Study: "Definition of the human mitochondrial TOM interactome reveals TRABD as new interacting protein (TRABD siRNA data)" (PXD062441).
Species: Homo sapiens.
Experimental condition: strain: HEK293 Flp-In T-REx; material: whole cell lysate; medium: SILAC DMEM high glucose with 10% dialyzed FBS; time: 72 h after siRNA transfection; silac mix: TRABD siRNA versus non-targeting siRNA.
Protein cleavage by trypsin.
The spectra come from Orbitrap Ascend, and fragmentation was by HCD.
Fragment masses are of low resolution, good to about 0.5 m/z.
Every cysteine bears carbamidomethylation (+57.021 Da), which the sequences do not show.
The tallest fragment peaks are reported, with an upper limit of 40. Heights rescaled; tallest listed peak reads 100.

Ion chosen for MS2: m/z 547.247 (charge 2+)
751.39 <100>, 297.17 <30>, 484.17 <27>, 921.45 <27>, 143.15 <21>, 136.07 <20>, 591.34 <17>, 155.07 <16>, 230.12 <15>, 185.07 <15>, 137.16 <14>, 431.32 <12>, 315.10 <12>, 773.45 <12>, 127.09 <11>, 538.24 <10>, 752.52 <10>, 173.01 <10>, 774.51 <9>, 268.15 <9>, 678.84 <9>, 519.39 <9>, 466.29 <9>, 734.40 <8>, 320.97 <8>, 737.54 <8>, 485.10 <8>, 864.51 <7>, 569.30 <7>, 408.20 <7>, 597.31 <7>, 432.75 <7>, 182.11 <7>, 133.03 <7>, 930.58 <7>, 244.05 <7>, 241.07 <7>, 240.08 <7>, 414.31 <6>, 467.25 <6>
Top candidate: GDGLCCYLK(+8)
Estimated confidence: firm
Also possible: nothing close
Modified residues: a heavy SILAC label on K9; Molecular formula: C39[13C]6H72N10[15N]2O15S2; Theoretical neutral mass: 1092.4824 Da; Bond coverage: 6 of 8; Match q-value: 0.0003; From protein: 17S U2 SnRNP complex component HTATSF1 (HTATSF1, O43719); Location: 182-190
Matched peaks: 268.15 = y2; 431.32 = y3; 591.34 = y4; 751.39 = y5; 864.51 = y6; 432.75 = y6(2+); 921.45 = y7; 173.01 = b2; 230.12 = b3; 414.31 = y3-NH3; 734.40 = y5-NH3; 155.07 = b2-H2O or y1; 538.24 = prec-H2O(2+); 136.07 = imm. Y; 752.52 = y5 M+1